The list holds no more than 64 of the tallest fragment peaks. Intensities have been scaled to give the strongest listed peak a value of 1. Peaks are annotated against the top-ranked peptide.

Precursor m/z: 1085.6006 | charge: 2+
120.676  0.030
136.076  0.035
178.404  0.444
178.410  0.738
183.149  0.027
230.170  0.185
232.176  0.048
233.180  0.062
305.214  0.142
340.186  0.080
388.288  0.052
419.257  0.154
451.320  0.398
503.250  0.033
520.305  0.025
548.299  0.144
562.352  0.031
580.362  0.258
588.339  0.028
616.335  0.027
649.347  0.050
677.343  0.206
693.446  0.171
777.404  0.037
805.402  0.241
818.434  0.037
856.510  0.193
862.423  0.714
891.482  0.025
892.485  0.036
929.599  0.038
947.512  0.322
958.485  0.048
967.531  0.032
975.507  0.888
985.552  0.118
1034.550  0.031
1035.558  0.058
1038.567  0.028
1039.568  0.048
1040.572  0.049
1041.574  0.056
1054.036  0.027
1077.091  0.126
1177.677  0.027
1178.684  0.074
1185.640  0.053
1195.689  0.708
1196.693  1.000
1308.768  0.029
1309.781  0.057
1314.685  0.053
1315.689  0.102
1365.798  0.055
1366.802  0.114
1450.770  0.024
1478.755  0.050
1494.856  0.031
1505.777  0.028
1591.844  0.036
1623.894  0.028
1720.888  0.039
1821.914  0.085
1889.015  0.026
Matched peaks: y1+ = 451.320 | y2+ = 580.362 | y3+ = 693.446 | y4+ = 856.510 | y5+ = 985.552 | y7+ = 1195.689 | y8+ = 1308.768 | y9+ = 1365.798 | b1+ = 419.257 | b2+ = 548.299 | b3+ = 677.343 | b4+ = 805.402 | b5+ = 862.423 | b6+ = 975.507 | b8+ = 1185.640 | b9+ = 1314.685 | y2-H2O+ = 562.352 | y7-H2O+ = 1177.677 | b6-NH3+ = 958.485 | a2+ = 520.305 | a3+ = 649.347 | a4+ = 777.404 | a6+ = 947.512 | precursor-NH3++ = 1077.091 | PLE internal = 340.186 | PLEY internal = 503.250 | PLEYL internal = 616.335 | immonium Y = 136.076 | cleaved tag = 305.214 | y7+ isotope = 1196.693
Peptide matches: {"(tmtpro)-NEEQGIPLEYLEK(tmtpro)": "99%"}
Modified residues: a TMTpro tag on the N-terminus and a TMTpro tag on K13 | Chemical formula: C85[13C]14H158N18[15N]4O31 | Precursor mass error: +2.4 ppm | Backbone bonds with an ion: 11 of 12 | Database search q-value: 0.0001 | Organism: Homo sapiens | Measured neutral mass: 2169.187 Da

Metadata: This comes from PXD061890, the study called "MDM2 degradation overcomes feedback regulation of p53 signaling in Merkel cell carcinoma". Sample organism: Homo sapiens. Digested with trypsin. Which instrument and fragmentation? Orbitrap Fusion Lumos and HCD.